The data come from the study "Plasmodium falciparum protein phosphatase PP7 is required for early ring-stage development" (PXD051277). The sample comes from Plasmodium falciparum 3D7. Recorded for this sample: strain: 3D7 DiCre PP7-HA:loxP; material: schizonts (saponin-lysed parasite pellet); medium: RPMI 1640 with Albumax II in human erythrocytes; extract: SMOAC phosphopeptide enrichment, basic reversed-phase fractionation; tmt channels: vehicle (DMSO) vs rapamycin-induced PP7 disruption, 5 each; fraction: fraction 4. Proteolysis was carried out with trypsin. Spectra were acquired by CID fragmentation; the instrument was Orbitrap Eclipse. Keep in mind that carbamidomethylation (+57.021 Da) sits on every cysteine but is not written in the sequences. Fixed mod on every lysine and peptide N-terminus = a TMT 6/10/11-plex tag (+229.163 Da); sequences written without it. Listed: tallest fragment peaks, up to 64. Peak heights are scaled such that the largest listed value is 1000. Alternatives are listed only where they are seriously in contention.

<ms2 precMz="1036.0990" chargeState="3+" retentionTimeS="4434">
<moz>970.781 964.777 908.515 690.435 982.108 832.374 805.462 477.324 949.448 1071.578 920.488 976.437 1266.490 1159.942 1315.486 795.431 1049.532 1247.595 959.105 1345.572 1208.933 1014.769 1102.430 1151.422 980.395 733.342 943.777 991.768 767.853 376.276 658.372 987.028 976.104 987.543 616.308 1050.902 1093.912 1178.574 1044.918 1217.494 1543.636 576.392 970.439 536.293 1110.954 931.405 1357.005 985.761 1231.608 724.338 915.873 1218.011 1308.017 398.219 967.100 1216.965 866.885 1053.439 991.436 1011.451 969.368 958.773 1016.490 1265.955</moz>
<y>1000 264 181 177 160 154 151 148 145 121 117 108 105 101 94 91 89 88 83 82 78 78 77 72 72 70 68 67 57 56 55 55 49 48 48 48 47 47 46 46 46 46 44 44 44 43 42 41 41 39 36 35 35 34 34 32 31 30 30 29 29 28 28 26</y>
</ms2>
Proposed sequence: SLNNHIYCSM[+15.9949]S[+79.9663]ES[+79.9663]EEDDNVTK
Estimated probability: 0.75
Close rivals: SLNNHIYCS[+79.9663]M[+15.9949]SES[+79.9663]EEDDNVTK, 0.20
The site of the modification is ambiguous.
Protein: Uncharacterized protein (PF3D7_1025900, A0A143ZYA5) | Species: Plasmodium falciparum
Marked peaks, assuming the first: y1 +K (376.276); y2 +T (477.324); y3 +V (576.392); y4 +N (690.435); y5 +D (805.462); y6 +D (920.488); y7 +E (1049.532); y8 +E (1178.574); y9 +S[+79.9663] (1345.572); b4 (658.372); b5 +H (795.431); b5++ (398.219); b6 +I (908.515); b7 +Y (1071.578); b7++ (536.293); b8 +C (1231.608); b8++ (616.308); b10++ +SM[+15.9949] (733.342); b15++ (1093.912); b16++ +D (1151.422); b17++ +D (1208.933); b18++ +N (1265.955); b19++ +V (1315.486); y9-H3PO4 (1247.595); y11-H3PO4 (1543.636); y14-H3PO4++ (969.368); y15-H3PO4++ (1050.902); b10-H2O++ (724.338); b11-H3PO4++ (767.853); b12-H3PO4++ (832.374); b13-H3PO4++ (915.873); b14-H3PO4++ (980.395); b15-H3PO4++ (1044.918); b16-H3PO4++ (1102.430); b17-H3PO4++ (1159.942); b18-H3PO4++ (1216.965); b19-H3PO4++ (1266.490); b20-H2O++ (1357.005); precursor-CH4SO+++ (1014.769)